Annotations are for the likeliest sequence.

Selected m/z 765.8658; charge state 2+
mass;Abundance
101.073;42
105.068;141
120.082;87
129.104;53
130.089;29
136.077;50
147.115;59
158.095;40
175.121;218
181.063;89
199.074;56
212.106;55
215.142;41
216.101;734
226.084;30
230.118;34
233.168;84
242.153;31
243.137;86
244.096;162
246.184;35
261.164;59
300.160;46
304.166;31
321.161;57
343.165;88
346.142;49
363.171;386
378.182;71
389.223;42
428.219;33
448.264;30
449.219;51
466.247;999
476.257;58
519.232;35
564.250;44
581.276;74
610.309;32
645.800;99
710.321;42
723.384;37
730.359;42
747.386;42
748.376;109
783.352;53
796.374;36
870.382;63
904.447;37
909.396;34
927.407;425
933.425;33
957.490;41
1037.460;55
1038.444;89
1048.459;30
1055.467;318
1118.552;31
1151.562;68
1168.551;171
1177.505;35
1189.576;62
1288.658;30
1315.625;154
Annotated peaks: y_1 175.121, y_2 304.166, y_4 581.276, y_5 783.352, y_6 870.382, y_7 927.407, y_8 1055.467, y_9 1168.551, y_10 1315.625, b_2 216.101, b_3 363.171, b_4 476.257, b_7 748.376, y_1-NH3 158.095, y_3-H2O 449.219, y_4-NH3 564.250, y_7-H2O 909.396, y_8-H2O 1037.460, y_8-NH3 1038.444, y_8-H2O²⁺ 519.232, b_2-NH3 199.074, b_3-NH3 346.142, b_7-H2O 730.359, b_8-NH3 933.425, a_4 448.264, internal FL-CO 233.168, internal LQ 242.153, internal FL 261.164, internal QFL 389.223, immonium Q 101.073, immonium F 120.082, immonium Y 136.077
ID: SQFLQGSW[Oxidation]NYER, very likely
Modified residues: oxidation on W8
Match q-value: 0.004
Neutral mass: 1529.717 Da
Residues whose order the peaks leave open: S1-Q2, N9-Y10

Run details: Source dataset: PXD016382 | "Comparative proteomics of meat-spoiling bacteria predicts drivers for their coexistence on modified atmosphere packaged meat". Conditions of this sample: material: bacterial cells; medium: meat simulation medium; time: exponential growth phase. Peptides were produced with trypsin as the protease. Which instrument and fragmentation? Q Exactive HF-X and HCD.